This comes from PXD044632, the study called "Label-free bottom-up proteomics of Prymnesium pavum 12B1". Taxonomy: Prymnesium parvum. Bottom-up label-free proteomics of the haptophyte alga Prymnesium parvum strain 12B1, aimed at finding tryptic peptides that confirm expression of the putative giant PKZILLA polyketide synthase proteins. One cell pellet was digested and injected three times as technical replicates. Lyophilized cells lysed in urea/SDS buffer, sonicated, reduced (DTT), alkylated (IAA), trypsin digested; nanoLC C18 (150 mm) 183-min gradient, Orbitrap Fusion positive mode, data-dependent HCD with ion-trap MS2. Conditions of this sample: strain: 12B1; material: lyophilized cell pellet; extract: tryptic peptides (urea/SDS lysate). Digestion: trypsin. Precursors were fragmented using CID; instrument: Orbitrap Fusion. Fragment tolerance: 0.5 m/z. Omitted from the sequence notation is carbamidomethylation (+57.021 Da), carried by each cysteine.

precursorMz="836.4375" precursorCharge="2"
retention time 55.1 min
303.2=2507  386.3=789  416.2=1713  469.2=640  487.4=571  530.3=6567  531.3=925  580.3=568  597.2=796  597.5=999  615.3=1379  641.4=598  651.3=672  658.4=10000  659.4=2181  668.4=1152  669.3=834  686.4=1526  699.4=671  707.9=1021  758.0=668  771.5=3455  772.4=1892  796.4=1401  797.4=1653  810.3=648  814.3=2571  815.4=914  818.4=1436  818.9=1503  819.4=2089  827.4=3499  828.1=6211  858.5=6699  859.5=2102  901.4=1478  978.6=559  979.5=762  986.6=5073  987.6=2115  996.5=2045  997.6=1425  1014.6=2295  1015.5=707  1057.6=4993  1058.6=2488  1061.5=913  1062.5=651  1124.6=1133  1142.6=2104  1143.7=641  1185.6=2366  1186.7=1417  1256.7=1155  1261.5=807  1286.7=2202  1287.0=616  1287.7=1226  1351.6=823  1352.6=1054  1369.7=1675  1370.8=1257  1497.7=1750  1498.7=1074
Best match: GTVQTQAQSIQNLQR
Estimated probability: 99%
Mods: none
Elemental formula: C68H118N24O25
Theoretical neutral mass: 1670.8700 Da
Mass error: -5.7 ppm
Bonds covered: 12 of 14
Protein's organism: Prymnesium parvum
Neutral mass: 1670.860 Da
Peak assignments:
303.2=2507 [y2]  386.3=789 [b4]  416.2=1713 [y3]  469.2=640 [b5-H2O]  487.4=571 [b5]  530.3=6567 [y4]  531.3=925 [y4 iso1]  580.3=568 [?]  597.2=796 [?]  597.5=999 [?]  615.3=1379 [b6]  641.4=598 [y5-NH3]  651.3=672 [?]  658.4=10000 [y5]  659.4=2181 [y5 iso1]  668.4=1152 [b7-H2O]  669.3=834 [?]  686.4=1526 [b7]  699.4=671 [?]  707.9=1021 [y12++]  758.0=668 [?]  771.5=3455 [y6]  772.4=1892 [y6 iso1]  796.4=1401 [b8-H2O]  797.4=1653 [b8-NH3]  810.3=648 [?]  814.3=2571 [b8]  815.4=914 [b8 iso1]  818.4=1436 [?]  818.9=1503 [?]  819.4=2089 [?]  827.4=3499 [precursor-H2O++]  828.1=6211 [?]  858.5=6699 [y7]  859.5=2102 [y7 iso1]  901.4=1478 [b9]  978.6=559 [?]  979.5=762 [?]  986.6=5073 [y8]  987.6=2115 [y8 iso1]  996.5=2045 [b10-H2O]  997.6=1425 [b10-H2O iso1]  1014.6=2295 [b10]  1015.5=707 [b10 iso1]  1057.6=4993 [y9]  1058.6=2488 [y9 iso1]  1061.5=913 [?]  1062.5=651 [?]  1124.6=1133 [b11-H2O]  1142.6=2104 [b11]  1143.7=641 [b11 iso1]  1185.6=2366 [y10]  1186.7=1417 [y10 iso1]  1256.7=1155 [b12]  1261.5=807 [?]  1286.7=2202 [y11]  1287.0=616 [?]  1287.7=1226 [?]  1351.6=823 [b13-H2O]  1352.6=1054 [b13-NH3]  1369.7=1675 [b13]  1370.8=1257 [b13 iso1]  1497.7=1750 [b14]  1498.7=1074 [b14 iso1]